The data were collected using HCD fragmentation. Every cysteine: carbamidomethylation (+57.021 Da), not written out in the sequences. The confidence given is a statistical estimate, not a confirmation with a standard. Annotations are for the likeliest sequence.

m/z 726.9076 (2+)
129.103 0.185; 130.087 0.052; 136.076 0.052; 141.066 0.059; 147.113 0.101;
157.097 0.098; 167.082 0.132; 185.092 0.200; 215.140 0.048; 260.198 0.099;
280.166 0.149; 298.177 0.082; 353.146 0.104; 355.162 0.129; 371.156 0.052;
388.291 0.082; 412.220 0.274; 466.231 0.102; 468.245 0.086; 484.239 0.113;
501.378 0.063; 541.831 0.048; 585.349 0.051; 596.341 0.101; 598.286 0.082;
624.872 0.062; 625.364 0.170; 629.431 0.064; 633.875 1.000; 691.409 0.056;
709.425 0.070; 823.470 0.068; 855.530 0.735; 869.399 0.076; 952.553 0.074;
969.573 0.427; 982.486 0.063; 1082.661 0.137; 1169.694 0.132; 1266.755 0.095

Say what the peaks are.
[(260.20, "y2"), (388.29, "y3"), (501.38, "y4"), (629.43, "y5"), (855.53, "y7"), (969.57, "y8"), (1082.66, "y9"), (541.83, "y9++"), (1169.69, "y10"), (585.35, "y10++"), (1266.76, "y11"), (633.88, "y11++"), (371.16, "b4"), (484.24, "b5"), (598.29, "b6"), (952.55, "y8-NH3"), (624.87, "y11-H2O++"), (625.36, "y11-NH3++"), (353.15, "b4-H2O"), (466.23, "b5-H2O"), (157.10, "int(PS-CO)"), (167.08, "int(PS-H2O)"), (185.09, "int(PS)"), (280.17, "int(PSL-H2O)"), (298.18, "int(PSL)"), (355.16, "int(PEQ)"), (412.22, "int(PSLN)"), (468.25, "int(PEQL)"), (596.34, "int(PEQLK)")]

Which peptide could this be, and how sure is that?
ADPSLNPEQLKKL (confident)

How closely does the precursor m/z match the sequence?
Theory gives m/z 726.9065; the error is then +1.6 ppm.